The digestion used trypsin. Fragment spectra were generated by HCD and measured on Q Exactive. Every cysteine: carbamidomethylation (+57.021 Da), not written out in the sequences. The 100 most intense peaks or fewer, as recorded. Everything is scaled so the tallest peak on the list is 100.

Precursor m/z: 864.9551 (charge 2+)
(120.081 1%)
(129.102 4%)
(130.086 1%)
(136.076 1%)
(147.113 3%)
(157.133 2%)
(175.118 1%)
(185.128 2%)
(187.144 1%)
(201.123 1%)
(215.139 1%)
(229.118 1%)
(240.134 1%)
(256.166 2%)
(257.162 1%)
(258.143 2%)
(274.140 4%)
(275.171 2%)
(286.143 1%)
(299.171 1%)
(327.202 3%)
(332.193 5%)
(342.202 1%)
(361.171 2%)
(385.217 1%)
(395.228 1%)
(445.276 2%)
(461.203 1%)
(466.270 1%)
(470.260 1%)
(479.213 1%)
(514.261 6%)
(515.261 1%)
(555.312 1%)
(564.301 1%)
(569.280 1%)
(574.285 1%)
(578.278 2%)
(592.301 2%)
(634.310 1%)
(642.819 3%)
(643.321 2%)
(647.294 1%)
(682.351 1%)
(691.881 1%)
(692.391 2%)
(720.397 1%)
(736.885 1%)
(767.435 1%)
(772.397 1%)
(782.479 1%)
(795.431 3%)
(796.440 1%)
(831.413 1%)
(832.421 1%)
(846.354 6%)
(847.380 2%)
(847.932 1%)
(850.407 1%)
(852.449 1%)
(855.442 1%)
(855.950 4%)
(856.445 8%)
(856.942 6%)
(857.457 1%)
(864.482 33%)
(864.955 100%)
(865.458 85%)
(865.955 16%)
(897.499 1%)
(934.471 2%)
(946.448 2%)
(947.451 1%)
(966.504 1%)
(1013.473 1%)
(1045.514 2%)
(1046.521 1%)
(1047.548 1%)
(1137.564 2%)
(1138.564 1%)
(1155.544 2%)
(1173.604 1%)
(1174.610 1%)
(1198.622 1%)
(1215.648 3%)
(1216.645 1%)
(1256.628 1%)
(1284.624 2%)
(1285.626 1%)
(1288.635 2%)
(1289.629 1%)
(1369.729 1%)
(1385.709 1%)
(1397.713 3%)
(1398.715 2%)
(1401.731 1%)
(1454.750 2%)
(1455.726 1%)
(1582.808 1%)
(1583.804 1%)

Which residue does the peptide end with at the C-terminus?
Residue: lysine (K).

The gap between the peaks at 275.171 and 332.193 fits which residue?
They sit 57.022 apart, and that matches glycine (G) (residue mass 57.021).

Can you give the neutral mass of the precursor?
1727.896 Da; that is (m/z − 1.00728) times 2.

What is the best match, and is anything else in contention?
1. REVEPALGNGNFLGQK [99%]

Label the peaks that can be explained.
- 864.955: parent(2+)
- 865.458: parent(2+) iso1
- 865.955: parent(2+) iso2
- 856.445: parent-NH3(2+)
- 514.261: b4
- 856.942: parent-NH3(2+) iso1
- 332.193: y3
- 129.102: y1-H2O
- 855.950: parent-H2O(2+)
- 147.113: y1
- 795.431: b7
- 642.819: b12(2+)
- 1397.713: b13
- 1215.648: y12
- 275.171: y2
- 1398.715: b13 iso1
- 185.128: int(AL)
- 934.471: y9
- 258.143: y2-NH3
- 1454.750: b14
- 1137.564: b11
- 445.276: y4
- 643.321: b12(2+) iso1
- 1284.624: b12
- 157.133: int(AL-CO)
- 120.081: immonium F
- 682.351: b6
- 1216.645: y12 iso1
- 130.086: y1-NH3
- 1285.626: b12 iso1
- 1583.804: b15 iso1
- 515.261: b4 iso1
- 1369.729: a13
- 1582.808: b15
- 852.449: b8
- 1138.564: b11 iso1
- 257.162: y2-H2O
- 796.440: b7 iso1
- 1198.622: y12-NH3
- 1256.628: a12
- 201.123: int(EV-CO)
- 966.504: b9
- 229.118: int(EV)
- 767.435: a7
- 385.217: b3
- 634.310: b12-NH3(2+)
- 569.280: b11(2+)
- 1047.548: y10
- 299.171: int(LGQ)

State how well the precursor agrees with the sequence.
The mass error is +0.1 ppm, as the calculated m/z is 864.9550.